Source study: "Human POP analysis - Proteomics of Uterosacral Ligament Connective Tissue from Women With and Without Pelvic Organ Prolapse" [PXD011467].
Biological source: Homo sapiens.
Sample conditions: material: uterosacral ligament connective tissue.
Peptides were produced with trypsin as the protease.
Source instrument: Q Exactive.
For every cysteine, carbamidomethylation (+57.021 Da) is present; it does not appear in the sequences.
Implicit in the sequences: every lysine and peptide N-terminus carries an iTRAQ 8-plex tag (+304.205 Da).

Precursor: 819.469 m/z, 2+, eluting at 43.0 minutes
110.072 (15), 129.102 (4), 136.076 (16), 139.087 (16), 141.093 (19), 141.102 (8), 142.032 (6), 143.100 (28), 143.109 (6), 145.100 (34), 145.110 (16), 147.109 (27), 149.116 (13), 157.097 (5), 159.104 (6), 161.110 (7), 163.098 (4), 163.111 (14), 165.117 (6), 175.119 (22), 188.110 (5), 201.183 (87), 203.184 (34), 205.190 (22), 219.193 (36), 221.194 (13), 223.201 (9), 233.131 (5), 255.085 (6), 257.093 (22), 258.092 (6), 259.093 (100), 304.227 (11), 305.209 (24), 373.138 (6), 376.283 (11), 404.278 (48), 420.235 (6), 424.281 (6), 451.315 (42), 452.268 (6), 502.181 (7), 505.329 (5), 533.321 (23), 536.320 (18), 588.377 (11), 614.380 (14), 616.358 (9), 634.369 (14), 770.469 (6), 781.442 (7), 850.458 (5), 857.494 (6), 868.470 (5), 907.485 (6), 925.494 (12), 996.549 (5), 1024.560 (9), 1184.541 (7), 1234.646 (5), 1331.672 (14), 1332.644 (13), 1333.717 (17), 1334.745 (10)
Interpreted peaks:
y1 +K	451.315
y2 +Y	614.380
y4 +GV	770.469
y5 +S	857.494
y8 +ETF	1234.646
b1 +V	404.278
b2 +E	533.321
b3 +T	634.369
b4 +F	781.442
b5 +S	868.470
b6 +G	925.494
b7 +V	1024.560
b3-H2O	616.358
b5-H2O	850.458
b6-H2O	907.485
a1	376.283
a2	505.329
imm Y	136.076
cleaved tag	305.209
Best hit: VETFSGVYK
Confidence: secure
Mods: only the fixed ones; Elemental formula: C62[13C]14H120N16[15N]2O21; Calculated mass: 1636.9286 Da; Backbone bonds with an ion: 8 of 8; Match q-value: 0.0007; Protein match: Small ribosomal subunit protein eS7 (RPS7, P62081); Position in protein: 170-178; Taxon: Homo sapiens